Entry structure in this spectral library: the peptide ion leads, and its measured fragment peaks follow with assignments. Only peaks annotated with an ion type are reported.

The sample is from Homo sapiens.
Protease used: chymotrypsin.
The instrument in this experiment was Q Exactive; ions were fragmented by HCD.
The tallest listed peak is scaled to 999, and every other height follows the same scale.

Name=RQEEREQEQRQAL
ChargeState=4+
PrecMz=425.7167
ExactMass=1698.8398
# m/e	RelativeIntensity	Ion
499.910	999	b(11)³⁺
457.223	680	b(10)³⁺
523.589	650	b(12)³⁺
132.102	329	y(1)
478.730	290	b(7)²⁺
543.252	228	b(4)
414.210	156	b(3)
487.300	123	y(4)
285.167	100	b(2)
615.355	85	y(5)
414.701	83	b(6)²⁺
203.139	62	y(2)
607.284	55	b(9)²⁺
470.274	54	y(4)-NH3
685.327	51	b(10)²⁺
677.321	48	b(10)-NH3²⁺+i
534.742	48	b(8)-NH3²⁺
413.226	48	int. QRQ
676.820	47	b(10)-NH3²⁺
598.336	47	y(5)-NH3
268.141	46	b(2)-NH3
350.181	43	b(5)²⁺
Match probability: 99%

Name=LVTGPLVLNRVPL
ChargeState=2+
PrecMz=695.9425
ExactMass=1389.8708
# m/e	RelativeIntensity	Ion
229.154	999	y(2)
711.450	693	y(6)
185.165	625	a(2)
1178.726	574	y(11)
213.160	446	b(2)
810.518	406	y(7)
1020.661	369	y(9)
1077.678	336	y(10)
598.366	224	y(5)
1162.729	214	b(11)
268.165	145	int. GPL
510.832	141	y(9)²⁺
1134.737	141	a(11)
923.602	136	y(8)
581.365	114	b(6)
1063.662	113	b(10)
256.129	90	int. TGP
155.081	85	int. GP
468.281	84	b(5)
211.144	80	y(2)-H2O
369.213	74	int. TGPL
484.322	71	y(4)
314.207	69	b(3)
353.218	65	b(4)-H2O
197.129	61	int. VP
Match probability: 99%

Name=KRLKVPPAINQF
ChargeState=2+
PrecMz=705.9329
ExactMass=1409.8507
# m/e	RelativeIntensity	Ion
786.413	999	y(7)
625.450	936	b(5)
623.393	692	b(11)²⁺
697.423	541	precursor-NH3²⁺
1003.677	494	b(9)
559.366	382	b(10)²⁺
975.682	306	a(9)
607.440	271	b(5)-H2O
597.456	262	a(5)
502.342	261	b(9)²⁺
890.590	252	b(8)
276.134	249	y(2)-H2O
277.117	191	y(2)-NH3
294.144	172	y(2)
408.189	142	y(3)
526.383	139	b(4)
120.081	131	imm(F)
769.388	123	y(7)-NH3
Match probability: 99%

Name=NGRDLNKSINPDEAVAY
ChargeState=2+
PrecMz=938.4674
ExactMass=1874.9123
# m/e	RelativeIntensity	Ion
812.407	999	b(15)²⁺
1112.580	979	b(10)
762.873	973	b(14)²⁺
847.926	576	b(16)²⁺
998.537	497	b(9)
413.166	455	int. PDEA
754.362	420	b(14)-NH3²⁺
727.353	394	b(13)²⁺
662.833	357	b(12)²⁺
512.235	327	int. PDEAV
670.326	312	b(6)
342.129	312	int. PDE
803.897	310	b(15)-NH3²⁺
764.346	273	y(7)
929.951	251	precursor-NH3²⁺
753.868	246	b(14)-H2O²⁺
803.402	223	b(15)-H2O²⁺
1095.555	203	b(10)-NH3
839.417	178	b(16)-NH3²⁺
213.087	171	int. PD
556.284	162	b(5)
970.543	160	a(9)
718.843	158	b(13)-NH3²⁺
583.271	152	int. PDEAVA
1324.663	150	b(12)
253.118	146	y(2)
443.199	130	b(4)
456.171	122	int. NPDE
885.456	110	b(8)
718.349	93	b(13)-H2O²⁺
1524.740	92	b(14)
929.458	91	precursor-H2O²⁺
171.113	90	int. AV
838.923	86	b(16)-H2O²⁺
182.081	83	y(1)
654.320	81	b(12)-NH3²⁺
1453.702	80	b(13)
Match probability: 99%

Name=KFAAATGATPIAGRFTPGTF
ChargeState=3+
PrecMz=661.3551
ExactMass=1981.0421
# m/e	RelativeIntensity	Ion
166.086	999	y(1)
953.483	838	y(9)
120.081	771	imm(F)
421.208	729	y(4)
819.435	687	b(9)
718.388	507	b(8)
1163.619	507	y(11)
183.149	497	int. PI-CO
882.445	484	y(8)
781.427	418	b(16)²⁺
801.426	408	b(9)-H2O
403.197	407	y(4)-H2O
267.134	398	y(2)
256.129	312	int. TPG
647.351	278	b(7)
249.124	233	y(2)-H2O
935.473	219	y(9)-H2O
1066.565	210	y(10)
1145.608	196	y(11)-H2O
489.284	180	b(5)
211.144	176	int. PI
155.081	163	int. PG
582.311	158	y(11)²⁺
449.744	154	b(10)-H2O²⁺
772.423	151	b(16)-H2O²⁺
858.461	143	b(18)²⁺
908.986	142	b(19)²⁺
401.216	133	b(4)-NH3
590.329	127	b(6)
306.144	117	y(3)-H2O
410.221	114	b(9)²⁺
418.246	108	b(4)
900.489	102	b(19)-H2O²⁺+i
864.435	92	y(8)-H2O
700.375	89	b(8)-H2O
315.171	87	b(7)-H2O²⁺
347.207	85	b(3)
282.181	83	int. PIA
276.171	80	b(2)
1029.570	79	b(11)
657.367	78	b(14)²⁺
791.437	75	a(9)
458.749	73	b(10)²⁺
899.986	73	b(19)-H2O²⁺
290.150	71	int. FAA
Match probability: 99%